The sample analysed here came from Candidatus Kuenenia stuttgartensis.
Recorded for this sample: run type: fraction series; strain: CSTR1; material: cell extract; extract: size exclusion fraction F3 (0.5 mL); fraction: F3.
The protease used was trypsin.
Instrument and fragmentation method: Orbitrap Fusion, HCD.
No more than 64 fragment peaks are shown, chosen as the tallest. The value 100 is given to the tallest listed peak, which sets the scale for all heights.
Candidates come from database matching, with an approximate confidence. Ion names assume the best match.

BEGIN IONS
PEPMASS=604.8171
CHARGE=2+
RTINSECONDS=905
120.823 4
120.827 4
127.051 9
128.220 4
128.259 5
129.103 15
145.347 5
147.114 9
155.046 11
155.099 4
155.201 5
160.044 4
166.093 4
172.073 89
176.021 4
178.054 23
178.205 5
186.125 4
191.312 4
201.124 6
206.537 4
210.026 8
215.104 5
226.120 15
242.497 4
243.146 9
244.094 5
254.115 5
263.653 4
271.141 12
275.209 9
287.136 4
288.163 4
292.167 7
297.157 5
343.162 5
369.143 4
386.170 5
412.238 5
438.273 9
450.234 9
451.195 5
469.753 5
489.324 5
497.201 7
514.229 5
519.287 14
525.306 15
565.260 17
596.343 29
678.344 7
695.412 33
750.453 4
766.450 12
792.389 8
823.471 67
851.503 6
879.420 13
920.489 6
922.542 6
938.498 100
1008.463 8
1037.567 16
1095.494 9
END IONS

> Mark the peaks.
{"y1": 147.114, "y2": 275.209, "y3": 438.273, "y4": 525.306, "y5": 596.343, "y6": 695.412, "y7": 766.450, "y8": 823.471, "y8²⁺": 412.238, "y9": 938.498, "y9²⁺": 469.753, "y10": 1037.567, "y10²⁺": 519.287, "b2": 172.073, "b3": 271.141, "b4": 386.170, "b6": 514.229, "y1-H2O": 129.103, "y9-H2O": 920.489, "b2-NH3": 155.046, "b3-NH3": 254.115, "b4-NH3": 369.143, "b6-NH3": 497.201, "a3": 243.146, "internal VD": 215.104, "internal DGA": 244.094, "internal YK": 292.167, "internal VDGA": 343.162, "internal ASYK": 450.234}

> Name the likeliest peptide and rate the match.
GNVDGAVASYKK
Confidence: secure
Could also be: none found

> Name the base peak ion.
At m/z 938.498 the ion is y9, which denotes the last 9 residues (DGAVASYKK), charge 1+.

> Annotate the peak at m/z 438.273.
The peak at m/z 438.273 is the ion y3, which here means the last 3 residues (YKK), charge 1+.

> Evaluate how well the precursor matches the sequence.
Theoretical m/z 604.8171; mass error 0.0 ppm.

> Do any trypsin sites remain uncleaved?
Missed cleavages: 1; C-terminal to K11.